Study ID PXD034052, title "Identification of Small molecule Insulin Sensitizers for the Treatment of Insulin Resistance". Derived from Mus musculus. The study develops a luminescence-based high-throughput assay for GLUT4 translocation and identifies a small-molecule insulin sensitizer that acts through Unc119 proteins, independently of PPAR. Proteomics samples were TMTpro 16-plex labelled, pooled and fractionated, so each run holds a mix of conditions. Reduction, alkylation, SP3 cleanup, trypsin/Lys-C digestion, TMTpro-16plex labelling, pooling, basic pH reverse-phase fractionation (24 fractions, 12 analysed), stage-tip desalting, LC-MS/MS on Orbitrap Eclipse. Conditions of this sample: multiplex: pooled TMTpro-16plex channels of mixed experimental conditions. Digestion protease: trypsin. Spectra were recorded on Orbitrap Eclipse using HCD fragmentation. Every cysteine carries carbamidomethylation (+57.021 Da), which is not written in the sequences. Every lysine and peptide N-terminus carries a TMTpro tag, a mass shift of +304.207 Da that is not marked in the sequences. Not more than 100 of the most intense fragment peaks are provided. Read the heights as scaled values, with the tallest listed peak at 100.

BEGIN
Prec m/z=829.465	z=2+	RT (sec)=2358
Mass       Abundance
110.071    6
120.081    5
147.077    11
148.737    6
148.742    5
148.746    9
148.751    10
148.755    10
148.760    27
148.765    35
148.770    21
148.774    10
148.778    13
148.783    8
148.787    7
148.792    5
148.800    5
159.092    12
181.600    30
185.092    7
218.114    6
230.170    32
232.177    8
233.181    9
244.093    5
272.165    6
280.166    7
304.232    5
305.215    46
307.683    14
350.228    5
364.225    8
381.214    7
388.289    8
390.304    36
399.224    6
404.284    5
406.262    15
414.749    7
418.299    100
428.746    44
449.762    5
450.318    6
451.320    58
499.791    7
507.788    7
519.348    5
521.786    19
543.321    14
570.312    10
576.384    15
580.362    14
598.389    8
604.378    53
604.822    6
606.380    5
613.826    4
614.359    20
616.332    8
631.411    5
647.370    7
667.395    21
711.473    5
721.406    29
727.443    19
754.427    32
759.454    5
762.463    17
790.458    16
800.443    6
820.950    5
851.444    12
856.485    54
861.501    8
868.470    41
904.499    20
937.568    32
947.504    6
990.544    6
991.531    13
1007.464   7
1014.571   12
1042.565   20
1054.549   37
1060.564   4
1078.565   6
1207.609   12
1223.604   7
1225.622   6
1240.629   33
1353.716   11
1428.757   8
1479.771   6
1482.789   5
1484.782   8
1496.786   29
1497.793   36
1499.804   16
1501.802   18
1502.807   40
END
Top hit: LWWNSSEK
Estimated confidence: very strong
Modified residues: only the fixed ones; Theoretical neutral mass: 1656.9121 Da; Explained intensity: 39%; Cleavages seen: 7 of 7; Precursor neutral mass: 1656.915 Da; Order taken from the database: none
Fragment matches:
- 418.299: b1
- 451.320: y1
- 604.378: b2
- 305.215: whole tag
- 868.470: y5
- 1054.549: y6
- 390.304: a1
- 1240.629: y7
- 754.427: y4
- 667.395: y3
- 904.499: b4
- 762.463: a3
- 790.458: b3
- 576.384: a2
- 580.362: y2
- 991.531: b5
- 1207.609: b7
- 159.092: immonium W
- 851.444: y5-NH3
- 1223.604: y7-NH3
- 1078.565: b6
- 820.950: precursor-NH3^2